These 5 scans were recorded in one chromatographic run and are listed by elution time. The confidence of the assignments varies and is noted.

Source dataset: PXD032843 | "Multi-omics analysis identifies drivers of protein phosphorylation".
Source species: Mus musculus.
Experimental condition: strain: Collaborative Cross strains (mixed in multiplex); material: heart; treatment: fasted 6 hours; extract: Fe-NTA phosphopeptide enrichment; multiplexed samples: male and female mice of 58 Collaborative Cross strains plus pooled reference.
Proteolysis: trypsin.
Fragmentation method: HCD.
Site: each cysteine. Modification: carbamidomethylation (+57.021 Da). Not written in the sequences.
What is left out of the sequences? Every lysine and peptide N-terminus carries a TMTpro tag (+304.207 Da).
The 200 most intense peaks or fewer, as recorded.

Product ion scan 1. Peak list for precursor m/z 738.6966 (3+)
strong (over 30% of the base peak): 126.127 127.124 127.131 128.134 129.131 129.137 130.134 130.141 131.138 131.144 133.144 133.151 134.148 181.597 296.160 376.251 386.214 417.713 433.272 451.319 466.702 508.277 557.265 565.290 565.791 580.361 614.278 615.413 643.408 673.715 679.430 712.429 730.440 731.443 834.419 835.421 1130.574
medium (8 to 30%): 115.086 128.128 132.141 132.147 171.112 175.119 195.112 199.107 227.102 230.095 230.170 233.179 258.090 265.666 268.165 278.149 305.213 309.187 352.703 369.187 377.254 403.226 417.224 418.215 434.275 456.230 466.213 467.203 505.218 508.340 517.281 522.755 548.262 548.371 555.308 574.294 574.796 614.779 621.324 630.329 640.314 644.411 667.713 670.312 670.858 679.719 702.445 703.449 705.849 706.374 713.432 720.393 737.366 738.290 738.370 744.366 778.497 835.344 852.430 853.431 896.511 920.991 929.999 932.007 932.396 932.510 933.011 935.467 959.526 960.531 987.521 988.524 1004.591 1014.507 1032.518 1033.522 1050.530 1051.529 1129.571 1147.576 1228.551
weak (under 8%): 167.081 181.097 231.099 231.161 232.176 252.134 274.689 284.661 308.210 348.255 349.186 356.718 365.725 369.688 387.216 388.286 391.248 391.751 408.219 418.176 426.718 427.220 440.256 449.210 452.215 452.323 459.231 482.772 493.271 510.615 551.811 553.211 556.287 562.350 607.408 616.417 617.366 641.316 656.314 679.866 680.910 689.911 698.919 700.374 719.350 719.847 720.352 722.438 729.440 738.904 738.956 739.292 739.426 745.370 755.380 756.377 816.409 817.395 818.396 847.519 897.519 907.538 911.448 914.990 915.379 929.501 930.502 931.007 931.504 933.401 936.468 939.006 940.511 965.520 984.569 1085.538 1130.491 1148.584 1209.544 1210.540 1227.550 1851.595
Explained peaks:
ion	m/z
y1+	175.119
y3+	386.214
y4+	553.211
y7+	835.344
y7++	418.176
y8+	932.396
y8++	466.702
y10+	1130.491
y11+	1227.550
y11++	614.278
b1+	376.251
b2+	433.272
b4+	643.408
b5+	730.440
b7+	987.521
y3-NH3+	369.187
y6-H3PO4+	640.314
y8-H3PO4+	834.419
y8-H3PO4++	417.713
y9-H3PO4+	935.467
y10-H3PO4+	1032.518
y11-H3PO4+	1129.571
y11-H2O+	1209.544
y11-H3PO4++	565.290
b5-H2O+	712.429
a1+	348.255
a4+	615.413
a5+	702.445
a7+	959.526
internal-PPG	252.134
internal-GPL	268.165
internal-PPT-H2O	278.149
internal-PPT	296.160
tag ion	305.213
tag reporter	126.127
tag reporter	127.124
tag reporter	127.131
tag reporter	128.128
tag reporter	128.134
tag reporter	129.131
tag reporter	129.137
tag reporter	130.134
tag reporter	130.141
tag reporter	131.138
tag reporter	131.144
tag reporter	132.141
tag reporter	132.147
tag reporter	133.144
tag reporter	133.151
tag reporter	134.148
b1+ isotope	377.254
y3+ isotope	387.216
y8-H3PO4++ isotope	418.215
b2+ isotope	434.275
y8++ isotope	467.203
y11++ isotope	614.779
a4+ isotope	616.417
y6-H3PO4+ isotope	641.316
b4+ isotope	644.411
a5+ isotope	703.449
b5-H2O+ isotope	713.432
b5+ isotope	731.443
y8-H3PO4+ isotope	835.421
y8+ isotope	933.401
y9-H3PO4+ isotope	936.468
a7+ isotope	960.531
b7+ isotope	988.524
Top hit: AGPLSPCPPTPPGQS[+79.9663]PNR (high, 99%)
Calculated monoisotopic mass: 2213.0625 Da
Mass error: +2.5 ppm
From protein: LIM and calponin homology domains 1 (Limch1, A0A5F8MPN3)
Protein's organism: Mus musculus
Residues whose order the peaks leave open: P3-L4, P6-C7, P9-T10, P12-Q14, P16-N17

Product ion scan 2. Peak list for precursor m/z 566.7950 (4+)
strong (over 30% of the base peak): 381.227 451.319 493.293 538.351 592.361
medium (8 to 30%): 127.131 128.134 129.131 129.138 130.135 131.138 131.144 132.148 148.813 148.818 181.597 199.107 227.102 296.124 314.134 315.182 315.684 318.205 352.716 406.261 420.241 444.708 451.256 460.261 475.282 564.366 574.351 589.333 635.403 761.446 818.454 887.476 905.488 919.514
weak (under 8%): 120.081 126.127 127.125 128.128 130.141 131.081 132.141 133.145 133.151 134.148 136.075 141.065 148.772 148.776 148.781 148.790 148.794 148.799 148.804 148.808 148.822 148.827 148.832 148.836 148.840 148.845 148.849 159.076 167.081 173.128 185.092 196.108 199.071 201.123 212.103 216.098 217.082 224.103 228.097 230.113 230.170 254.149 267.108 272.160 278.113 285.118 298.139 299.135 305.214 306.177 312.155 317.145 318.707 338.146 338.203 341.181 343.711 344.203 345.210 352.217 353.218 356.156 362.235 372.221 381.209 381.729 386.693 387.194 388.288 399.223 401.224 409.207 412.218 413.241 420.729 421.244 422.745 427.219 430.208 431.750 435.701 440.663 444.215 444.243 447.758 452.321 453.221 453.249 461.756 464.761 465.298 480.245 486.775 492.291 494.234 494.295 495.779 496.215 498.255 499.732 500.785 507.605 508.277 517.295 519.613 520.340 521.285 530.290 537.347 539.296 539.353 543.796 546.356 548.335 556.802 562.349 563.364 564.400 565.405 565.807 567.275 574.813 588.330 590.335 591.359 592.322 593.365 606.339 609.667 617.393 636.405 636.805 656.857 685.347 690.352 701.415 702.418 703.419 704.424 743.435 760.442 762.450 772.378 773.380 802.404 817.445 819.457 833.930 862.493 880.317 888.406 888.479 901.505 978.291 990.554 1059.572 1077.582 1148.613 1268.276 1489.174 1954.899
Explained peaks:
ion	m/z
y1+	451.319
y2+	538.351
y3+	635.403
y3++	318.205
y4+	802.404
b1+	406.261
b2+	493.293
b3+	592.361
b5+	818.454
b6+	905.488
y2-H2O+	520.340
y3-H2O+	617.393
y4-H3PO4+	704.424
y4-H3PO4++	352.716
y5-H3PO4+	761.446
y5-H3PO4++	381.227
y6-H3PO4+	862.493
y6-H3PO4++	431.750
y7-H3PO4+	919.514
y7-H3PO4++	460.261
y8-H3PO4+	990.554
y8-H3PO4++	495.779
y9-H3PO4+	1077.582
y9-H3PO4++	539.296
y10-H3PO4+	1148.613
y10-H3PO4++	574.813
b2-H2O+	475.282
b3-H2O+	574.351
b6-H2O+	887.476
a2+	465.298
a3+	564.366
internal-AS-CO	131.081
internal-AS-H2O	141.065
internal-AS	159.076
internal-PS-H2O	167.081
internal-SI-CO	173.128
internal-PS	185.092
internal-ES-H2O	199.071
internal-PE-CO	199.107
internal-SI	201.123
internal-ASA-H2O	212.103
internal-SAG	216.098
internal-ES	217.082
internal-PE	227.102
internal-ASA	230.113
internal-SIA-H2O	254.149
internal-SIA	272.160
internal-PES-H2O	296.124
internal-PES	314.134
internal-SAGT	317.145
internal-PESI	427.219
internal-PESIA	498.255
tag ion	305.214
tag reporter	126.127
tag reporter	127.125
tag reporter	127.131
tag reporter	128.128
tag reporter	128.134
tag reporter	129.131
tag reporter	129.138
tag reporter	130.135
tag reporter	130.141
tag reporter	131.138
tag reporter	131.144
tag reporter	132.141
tag reporter	132.148
tag reporter	133.145
tag reporter	133.151
tag reporter	134.148
y3++ isotope	318.707
y4-H3PO4++ isotope	353.218
y5-H3PO4++ isotope	381.729
y1+ isotope	452.321
b2+ isotope	494.295
y2+ isotope	539.353
b3+ isotope	593.365
y3+ isotope	636.405
y5-H3PO4+ isotope	762.450
b5+ isotope	819.457
b6-H2O+ isotope	888.479
Top hit: TSVPESIASAGTGS[+79.9663]PSK (high, 99%)
Calculated monoisotopic mass: 2263.1594 Da
Mass error: -3.8 ppm
From protein: LIM and calponin homology domains-containing protein 1 (Limch1, Q3UH68)
Protein's organism: Mus musculus
Residues whose order the peaks leave open: P4-E5, I7-G13

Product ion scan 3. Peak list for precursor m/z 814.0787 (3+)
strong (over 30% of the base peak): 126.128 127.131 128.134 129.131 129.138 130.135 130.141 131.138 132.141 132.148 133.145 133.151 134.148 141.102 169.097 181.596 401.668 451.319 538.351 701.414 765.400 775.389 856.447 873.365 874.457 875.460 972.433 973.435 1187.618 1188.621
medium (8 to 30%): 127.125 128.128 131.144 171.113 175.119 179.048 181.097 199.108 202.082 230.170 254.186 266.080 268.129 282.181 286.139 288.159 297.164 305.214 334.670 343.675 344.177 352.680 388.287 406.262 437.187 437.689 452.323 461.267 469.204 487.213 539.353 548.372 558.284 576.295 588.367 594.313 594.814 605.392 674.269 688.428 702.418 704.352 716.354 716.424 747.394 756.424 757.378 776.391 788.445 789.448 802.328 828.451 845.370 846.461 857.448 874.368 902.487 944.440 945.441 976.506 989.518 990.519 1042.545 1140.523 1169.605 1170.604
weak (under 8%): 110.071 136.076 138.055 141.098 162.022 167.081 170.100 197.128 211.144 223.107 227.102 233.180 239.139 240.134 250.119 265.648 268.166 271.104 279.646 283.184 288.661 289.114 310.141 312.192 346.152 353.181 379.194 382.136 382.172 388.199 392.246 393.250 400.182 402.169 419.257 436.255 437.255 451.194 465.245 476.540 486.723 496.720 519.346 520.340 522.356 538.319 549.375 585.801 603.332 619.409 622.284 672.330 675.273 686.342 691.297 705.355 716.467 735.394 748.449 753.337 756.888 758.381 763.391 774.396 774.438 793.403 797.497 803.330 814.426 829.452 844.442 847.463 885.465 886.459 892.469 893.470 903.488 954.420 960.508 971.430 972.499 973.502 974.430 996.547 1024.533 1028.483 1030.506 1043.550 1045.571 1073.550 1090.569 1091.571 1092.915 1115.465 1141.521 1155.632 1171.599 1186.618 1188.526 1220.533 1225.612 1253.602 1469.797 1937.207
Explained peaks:
ion	m/z
y1+	451.319
y2+	538.351
y3+	701.414
y4+	788.445
y5+	902.487
y6+	989.518
y7+	1090.569
y8+	1187.618
y8++	594.313
b1+	392.246
b3+	674.269
b4+	802.328
b5+	873.365
b6+	972.433
b8+	1140.523
b9+	1253.602
y2-H2O+	520.340
y5-NH3+	885.465
y6-NH3+	972.499
y7-NH3+	1073.550
y8-H2O+	1169.605
y8-NH3++	585.801
b2-H3PO4+	461.267
b3-H3PO4+	576.295
b4-H3PO4+	704.352
b5-H3PO4+	775.389
b6-H3PO4+	874.457
b6-H2O+	954.420
b8-H3PO4+	1042.545
b9-H3PO4+	1155.632
a5+	845.370
a6+	944.440
a9+	1225.612
internal-PA-CO	141.102
internal-PA	169.097
internal-AV	171.113
internal-PT-H2O	181.097
internal-VP	197.128
internal-PT	199.108
internal-SN	202.082
internal-IP	211.144
internal-PTS-H2O	268.129
internal-AVP	268.166
internal-SNS-H2O	271.104
internal-PAI	282.181
internal-PTS	286.139
internal-SNS	289.114
internal-IPT	312.192
internal-PTSN	400.182
internal-PTSNS	487.213
Y immonium	136.076
tag ion	305.214
tag reporter	126.128
tag reporter	127.125
tag reporter	127.131
tag reporter	128.128
tag reporter	128.134
tag reporter	129.131
tag reporter	129.138
tag reporter	130.135
tag reporter	130.141
tag reporter	131.138
tag reporter	131.144
tag reporter	132.141
tag reporter	132.148
tag reporter	133.145
tag reporter	133.151
tag reporter	134.148
internal-PA isotope	170.100
internal-PAI isotope	283.184
y1+ isotope	452.323
y2+ isotope	539.353
y8++ isotope	594.814
b3+ isotope	675.273
y3+ isotope	702.418
b4-H3PO4+ isotope	705.355
b5-H3PO4+ isotope	776.391
y4+ isotope	789.448
b4+ isotope	803.330
b5+ isotope	874.368
b6-H3PO4+ isotope	875.460
y5+ isotope	903.488
a6+ isotope	945.441
b6+ isotope	973.435
y6-NH3+ isotope	973.502
b6+ 2nd isotope	974.430
y6+ isotope	990.519
b8-H3PO4+ isotope	1043.550
y7+ isotope	1091.571
b8+ isotope	1141.521
y8-H2O+ isotope	1170.604
y8-H2O+ 2nd isotope	1171.599
y8+ isotope	1188.621
Top hit: SS[+79.9663]DQAVPAIPTSNSYSK (medium, 65%); S[+79.9663]SDQAVPAIPTSNSYSK (very low, 30%)
Positional isomers that this scan does not fully resolve.
From protein: Serine/threonine-protein kinase MARK2 (Mark2, Q05512)
Protein's organism: Mus musculus

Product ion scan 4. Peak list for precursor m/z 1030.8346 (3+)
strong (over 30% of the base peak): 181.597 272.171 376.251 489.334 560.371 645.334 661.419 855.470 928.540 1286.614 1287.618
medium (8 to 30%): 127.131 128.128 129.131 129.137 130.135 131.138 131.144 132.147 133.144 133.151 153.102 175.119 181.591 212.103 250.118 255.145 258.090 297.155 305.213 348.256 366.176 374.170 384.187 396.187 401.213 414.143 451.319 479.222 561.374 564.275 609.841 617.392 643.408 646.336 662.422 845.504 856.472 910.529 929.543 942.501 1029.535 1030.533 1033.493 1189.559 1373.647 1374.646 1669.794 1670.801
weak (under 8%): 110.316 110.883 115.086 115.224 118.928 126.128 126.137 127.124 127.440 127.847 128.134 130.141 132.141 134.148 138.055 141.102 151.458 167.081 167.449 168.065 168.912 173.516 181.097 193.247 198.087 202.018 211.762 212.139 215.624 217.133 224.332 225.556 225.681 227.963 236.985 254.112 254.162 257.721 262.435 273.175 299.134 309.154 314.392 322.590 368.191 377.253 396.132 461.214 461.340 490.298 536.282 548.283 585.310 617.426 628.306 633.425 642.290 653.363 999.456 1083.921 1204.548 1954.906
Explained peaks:
ion	m/z
y1+	175.119
y2+	272.171
y3+	401.213
y4+	548.283
y5+	645.334
y7+	855.470
y8+	942.501
y10+	1189.559
y11+	1286.614
y12+	1373.647
y15+	1669.794
b1+	376.251
b2+	489.334
b3+	560.371
b4+	661.419
b6+	845.504
y2-H2O+	254.162
y2-NH3+	255.145
y3-NH3+	384.187
y5-NH3+	628.306
b4-H2O+	643.408
b7-H3PO4+	928.540
a1+	348.256
a2+	461.340
a4+	633.425
internal-PN	212.103
internal-PC	258.090
internal-PAQ	297.155
internal-PNS	299.134
internal-PPN	309.154
internal-PFE	374.170
internal-PPNS	396.187
internal-PPNSPA	564.275
internal-PCSSPL	642.290
tag ion	305.213
tag reporter	126.128
tag reporter	126.137
tag reporter	127.124
tag reporter	127.131
tag reporter	128.128
tag reporter	128.134
tag reporter	129.131
tag reporter	129.137
tag reporter	130.135
tag reporter	130.141
tag reporter	131.138
tag reporter	131.144
tag reporter	132.141
tag reporter	132.147
tag reporter	133.144
tag reporter	133.151
tag reporter	134.148
y2+ isotope	273.175
b1+ isotope	377.253
b3+ isotope	561.374
y5+ isotope	646.336
b4+ isotope	662.422
y7+ isotope	856.472
b7-H3PO4+ isotope	929.543
y11+ isotope	1287.618
y12+ isotope	1374.646
y15+ isotope	1670.801
Top hit: ALATPST[+79.9663]PPNSPAQSPCSSPLPFEPR (medium, 75%); ALATPSTPPNS[+79.9663]PAQSPCSSPLPFEPR (very low, 20%)
Positional isomers that this scan does not fully resolve.
From protein: Trafficking protein, kinesin binding 2 (Trak2, Q6P9N8)
Protein's organism: Mus musculus

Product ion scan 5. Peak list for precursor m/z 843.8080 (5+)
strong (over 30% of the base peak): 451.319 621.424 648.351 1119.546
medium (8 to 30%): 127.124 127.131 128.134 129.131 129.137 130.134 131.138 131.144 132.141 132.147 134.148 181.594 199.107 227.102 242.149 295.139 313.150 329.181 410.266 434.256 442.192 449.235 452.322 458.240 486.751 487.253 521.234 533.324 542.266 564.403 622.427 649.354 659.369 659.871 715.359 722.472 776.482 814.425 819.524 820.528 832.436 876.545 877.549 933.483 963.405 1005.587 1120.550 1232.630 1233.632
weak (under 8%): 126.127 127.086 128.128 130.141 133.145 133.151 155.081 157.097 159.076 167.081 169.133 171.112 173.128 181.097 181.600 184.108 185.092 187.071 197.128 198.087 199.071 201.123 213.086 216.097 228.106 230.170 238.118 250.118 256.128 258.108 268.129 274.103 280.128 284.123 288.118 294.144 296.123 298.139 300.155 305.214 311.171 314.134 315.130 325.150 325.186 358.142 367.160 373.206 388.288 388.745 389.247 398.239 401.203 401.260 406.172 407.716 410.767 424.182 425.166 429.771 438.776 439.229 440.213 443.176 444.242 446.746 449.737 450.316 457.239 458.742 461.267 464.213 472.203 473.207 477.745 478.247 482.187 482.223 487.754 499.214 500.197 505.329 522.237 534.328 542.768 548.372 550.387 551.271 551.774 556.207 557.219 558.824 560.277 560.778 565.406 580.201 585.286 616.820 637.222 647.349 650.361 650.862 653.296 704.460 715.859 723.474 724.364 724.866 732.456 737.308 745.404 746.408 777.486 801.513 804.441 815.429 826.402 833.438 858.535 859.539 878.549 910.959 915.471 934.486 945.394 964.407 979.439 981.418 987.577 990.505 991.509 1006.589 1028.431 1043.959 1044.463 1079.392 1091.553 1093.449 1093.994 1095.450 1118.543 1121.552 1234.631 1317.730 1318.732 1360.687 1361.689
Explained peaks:
ion	m/z
y1+	451.319
y2+	564.403
y3+	621.424
y4+	722.472
y5+	819.524
y5++	410.266
y6+	876.545
y6++	438.776
y7+	1005.587
y10+	1317.730
y10++	659.369
b1+	434.256
b2+	533.324
b3+	648.351
b4+	745.404
b5+	832.436
b6+	933.483
b7+	990.505
b8+	1119.546
b9+	1232.630
b10+	1360.687
y4-H2O+	704.460
y5-H2O+	801.513
y5-H2O++	401.260
y6-H2O+	858.535
y6-H2O++	429.771
y7-H2O+	987.577
b5-H2O+	814.425
b6-H2O+	915.471
a2+	505.329
a5+	804.441
a8+	1091.553
internal-GP-CO	127.086
internal-GP	155.081
internal-PS-CO	157.097
internal-TG	159.076
internal-PS-H2O	167.081
internal-GL	171.112
internal-SL-CO	173.128
internal-PT-H2O	181.097
internal-PS	185.092
internal-GE	187.071
internal-SQ-H2O	198.087
internal-PT	199.107
internal-SL	201.123
internal-DP	213.086
internal-SQ	216.097
internal-PE	227.102
internal-GPT-H2O	238.118
internal-LQ	242.149
internal-GPT	256.128
internal-QE	258.108
internal-SEG	274.103
internal-EGP	284.123
internal-TGE	288.118
internal-PSQ-H2O	295.139
internal-PES-H2O	296.123
internal-GEL	300.155
internal-PSQ	313.150
internal-PES	314.134
internal-QEG	315.130
internal-MPE	358.142
internal-TGEL	401.203
internal-PSQE	442.192
internal-PESE	443.176
internal-PSTGE	472.203
internal-PSQEG	499.214
internal-PESEG	500.197
internal-PSTGEL	585.286
tag ion	305.214
tag reporter	126.127
tag reporter	127.124
tag reporter	127.131
tag reporter	128.128
tag reporter	128.134
tag reporter	129.131
tag reporter	129.137
tag reporter	130.134
tag reporter	130.141
tag reporter	131.138
tag reporter	131.144
tag reporter	132.141
tag reporter	132.147
tag reporter	133.145
tag reporter	133.151
tag reporter	134.148
internal-PE isotope	228.106
y5++ isotope	410.767
y1+ isotope	452.322
internal-PSTGE isotope	473.207
b2+ isotope	534.328
y2+ isotope	565.406
y3+ isotope	622.427
b3+ isotope	649.354
b3+ 2nd isotope	650.361
y10++ isotope	659.871
y4+ isotope	723.474
b4+ isotope	746.408
b5-H2O+ isotope	815.429
y5+ isotope	820.528
b5+ isotope	833.438
y6-H2O+ isotope	859.539
y6+ isotope	877.549
y6+ 2nd isotope	878.549
b6+ isotope	934.486
b7+ isotope	991.509
y7+ isotope	1006.589
b8+ isotope	1120.550
b8+ 2nd isotope	1121.552
b9+ isotope	1233.632
b9+ 2nd isotope	1234.631
y10+ isotope	1318.732
b10+ isotope	1361.689
Top hit: EVDPSTGELQS[+79.9663]LQMPESEGPSSLDPSQEGPTGLK (very low, 30%); EVDPSTGELQSLQMPES[+79.9663]EGPSSLDPSQEGPTGLK (very low, 25%); EVDPSTGELQSLQMPESEGPS[+79.9663]SLDPSQEGPTGLK (very low, 20%); EVDPSTGELQSLQMPESEGPSS[+79.9663]LDPSQEGPTGLK (very low, 20%)
Positional isomers that this scan does not fully resolve.
From protein: Sequestosome-1 (Sqstm1, Q64337)
Protein's organism: Mus musculus